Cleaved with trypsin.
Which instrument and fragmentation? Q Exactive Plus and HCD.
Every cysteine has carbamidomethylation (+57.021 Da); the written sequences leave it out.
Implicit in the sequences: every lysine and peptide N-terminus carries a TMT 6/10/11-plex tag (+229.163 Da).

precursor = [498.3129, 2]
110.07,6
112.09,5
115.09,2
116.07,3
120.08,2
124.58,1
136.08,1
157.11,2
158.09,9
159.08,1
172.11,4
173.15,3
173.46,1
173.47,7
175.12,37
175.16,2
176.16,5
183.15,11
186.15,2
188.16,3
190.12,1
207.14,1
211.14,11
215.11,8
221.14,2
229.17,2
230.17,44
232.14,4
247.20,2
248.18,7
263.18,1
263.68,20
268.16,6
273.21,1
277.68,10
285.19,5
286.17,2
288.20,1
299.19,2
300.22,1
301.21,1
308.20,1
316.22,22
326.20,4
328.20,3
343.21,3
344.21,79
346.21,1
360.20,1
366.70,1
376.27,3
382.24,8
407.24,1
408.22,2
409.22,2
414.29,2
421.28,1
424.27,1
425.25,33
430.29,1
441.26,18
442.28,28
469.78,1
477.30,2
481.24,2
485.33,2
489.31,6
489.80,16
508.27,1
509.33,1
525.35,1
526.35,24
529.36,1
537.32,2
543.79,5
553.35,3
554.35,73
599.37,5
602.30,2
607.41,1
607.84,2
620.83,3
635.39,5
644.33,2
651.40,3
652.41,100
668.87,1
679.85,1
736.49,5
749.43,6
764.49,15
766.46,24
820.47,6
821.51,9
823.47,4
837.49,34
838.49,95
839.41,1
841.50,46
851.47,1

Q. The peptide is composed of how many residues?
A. 7 residues long.

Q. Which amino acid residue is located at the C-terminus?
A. That is arginine (R).

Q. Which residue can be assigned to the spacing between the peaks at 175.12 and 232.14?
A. The separation is 57.02, consistent with glycine (G) at residue mass 57.02.

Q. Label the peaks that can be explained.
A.
y1 +R	175.12
y2 +G	232.14
y4 +PL	442.28
y6 +PI	652.41
b1 +N	344.21
b2 +P	441.26
b3 +I	554.35
b4 +P	651.40
b5 +L	764.49
y1-H2O	157.11
y1-NH3	158.09
y2-NH3	215.11
y3-NH3	328.20
y4-H2O	424.27
y4-NH3	425.25
y6-NH3	635.39
b3-NH3	537.32
a1	316.22
a3	526.35
a5	736.49
parent-H2O++	489.31
parent-NH3++	489.80
internal-PI-CO	183.15
internal-PI	211.14
internal-PLG	268.16
internal-PIP	308.20
internal-PIPL	421.28
imm. R-NH3	112.09
cleaved tag	230.17

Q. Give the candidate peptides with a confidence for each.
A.
#1 NPIPLGR: 0.99

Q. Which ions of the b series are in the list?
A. b1, b2, b3, b4 and b5.